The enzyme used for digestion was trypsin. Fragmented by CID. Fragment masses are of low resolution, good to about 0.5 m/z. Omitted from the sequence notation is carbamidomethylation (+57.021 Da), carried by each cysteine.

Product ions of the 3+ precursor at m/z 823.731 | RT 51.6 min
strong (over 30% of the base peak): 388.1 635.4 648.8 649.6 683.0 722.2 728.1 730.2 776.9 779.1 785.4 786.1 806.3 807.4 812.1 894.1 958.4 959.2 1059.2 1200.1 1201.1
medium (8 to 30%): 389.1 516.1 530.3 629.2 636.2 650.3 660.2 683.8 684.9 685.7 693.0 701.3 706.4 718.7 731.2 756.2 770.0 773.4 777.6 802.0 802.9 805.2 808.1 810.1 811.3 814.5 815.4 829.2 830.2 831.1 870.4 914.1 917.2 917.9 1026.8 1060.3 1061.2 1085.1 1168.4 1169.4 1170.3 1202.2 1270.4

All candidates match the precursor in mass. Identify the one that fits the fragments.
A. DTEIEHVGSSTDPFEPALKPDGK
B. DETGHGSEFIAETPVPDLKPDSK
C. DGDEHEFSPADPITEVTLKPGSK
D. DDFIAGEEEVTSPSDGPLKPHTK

Answer: C
Looking at matched b and y ions, we get 3 for A, 5 for B, 22 for C and 1 for D.

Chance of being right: 0.99
Fragment assignments: 388.1 y4, 516.1 y5, 629.2 y6, 730.2 y7, 829.2 y8, 958.4 y9, 1059.2 y10, 530.3 y10(2+), 635.4 y12(2+), 693.0 y13(2+), 776.9 y15(2+), 894.1 y17(2+), 1026.8 y19(2+), 785.4 y22(3+), 683.0 b6, 830.2 b7, 917.2 b8, 1085.1 b10, 1200.1 b11, 648.8 b12(2+), 756.2 b14(2+), 870.4 b16(2+), 728.1 y14(2+) or y20(3+), 811.3 y8-H2O or y16-H2O(2+), 683.8 b6 13C, 731.2 y7 13C, 831.1 b7 13C, 1060.3 y10 13C, 1201.1 b11 13C